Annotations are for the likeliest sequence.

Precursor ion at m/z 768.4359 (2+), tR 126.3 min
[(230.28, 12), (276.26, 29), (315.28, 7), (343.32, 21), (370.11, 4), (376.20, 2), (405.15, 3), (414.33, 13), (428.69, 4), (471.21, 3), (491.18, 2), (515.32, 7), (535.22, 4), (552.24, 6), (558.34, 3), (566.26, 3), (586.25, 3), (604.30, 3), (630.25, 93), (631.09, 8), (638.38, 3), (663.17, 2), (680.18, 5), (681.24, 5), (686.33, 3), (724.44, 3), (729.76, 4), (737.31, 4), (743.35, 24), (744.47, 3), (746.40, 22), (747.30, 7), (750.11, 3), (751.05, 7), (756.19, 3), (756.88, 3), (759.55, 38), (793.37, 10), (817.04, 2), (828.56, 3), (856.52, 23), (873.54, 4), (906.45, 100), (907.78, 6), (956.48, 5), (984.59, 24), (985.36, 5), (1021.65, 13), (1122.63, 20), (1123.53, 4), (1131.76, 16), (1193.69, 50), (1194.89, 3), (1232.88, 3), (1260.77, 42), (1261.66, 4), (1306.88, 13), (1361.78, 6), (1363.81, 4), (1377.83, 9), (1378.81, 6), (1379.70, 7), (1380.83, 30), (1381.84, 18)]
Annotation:
y2 276.26
a1 315.28
b1 343.32
y3 405.15
b2 414.33
b3 515.32
y4-NH3 535.22
y4 552.24
b4 630.25
b4 M+1 631.09
b5 743.35
b5 M+1 744.47
prec-H2O(2+) 759.55
y6 793.37
a6 828.56
b6 856.52
y7 906.45
b7 984.59
y8 1021.65
y9 1122.63
y9 M+1 1123.53
b8 1131.76
y10 1193.69
b9 1260.77
b9 M+1 1261.66
b10 1361.78
Putative peptide: [TMT6plex]-LATDLLQFETR (prob. 99%)
Mass error: +0.9 ppm; Intensity explained: 72%; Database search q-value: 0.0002; Protein match: Cohesin complex subunit psm1 (PAPYR_10275, A0ABQ8UC22); Protein positions: 135-145; Protein's organism: Paratrimastix pyriformis; Neutral mass: 1534.857 Da; Residues the ladder does not order: none

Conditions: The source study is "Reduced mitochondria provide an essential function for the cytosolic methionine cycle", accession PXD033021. Species sampled: Paratrimastix pyriformis. Recorded for this sample: material: cells; tmt channels: differential centrifugation subcellular fractions (LOPIT). For digestion, trypsin was used. Fragmentation was carried out by CID, with Orbitrap Fusion as the instrument. MS2 resolution: low (0.5 m/z tolerance).